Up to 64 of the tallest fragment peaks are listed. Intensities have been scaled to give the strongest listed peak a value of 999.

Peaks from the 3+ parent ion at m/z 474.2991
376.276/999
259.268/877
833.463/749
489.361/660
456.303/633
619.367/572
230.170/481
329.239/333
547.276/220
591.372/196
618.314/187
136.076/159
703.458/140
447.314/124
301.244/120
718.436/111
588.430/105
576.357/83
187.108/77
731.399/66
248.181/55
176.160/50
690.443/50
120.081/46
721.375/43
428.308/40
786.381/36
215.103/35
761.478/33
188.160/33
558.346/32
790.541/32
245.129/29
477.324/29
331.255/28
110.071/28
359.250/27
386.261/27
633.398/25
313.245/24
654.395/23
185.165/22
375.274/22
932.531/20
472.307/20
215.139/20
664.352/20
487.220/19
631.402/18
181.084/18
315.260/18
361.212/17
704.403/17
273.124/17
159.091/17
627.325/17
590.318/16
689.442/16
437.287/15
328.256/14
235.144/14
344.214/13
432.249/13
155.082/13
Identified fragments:
F immonium: 120.081
tag ion: 230.170
y1-NH3: 359.250
y1: 376.276
y2: 489.361
y3: 588.430
a4: 690.443
y4: 703.458
b4: 718.436
b5: 833.463
b6: 932.531
ID: [+229.1629]-FIDLDVIK[+229.1629]
Confidence: 0.90
PTMs: a TMT 6/10/11-plex tag on the N-terminus and a TMT 6/10/11-plex tag on K8
Calculated monoisotopic mass: 1419.8743 Da
Explained intensity: 42%
Bond coverage: 4 of 7
Measured neutral mass: 1419.875 Da

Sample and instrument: The sample derives from Bacillus subtilis PY79. Recorded for this sample: strain: PY79; material: mature spores; extract: high pH reversed-phase peptide fraction; fraction: 4. Proteins were proteolysed with trypsin. Instrument of acquisition: Orbitrap Fusion.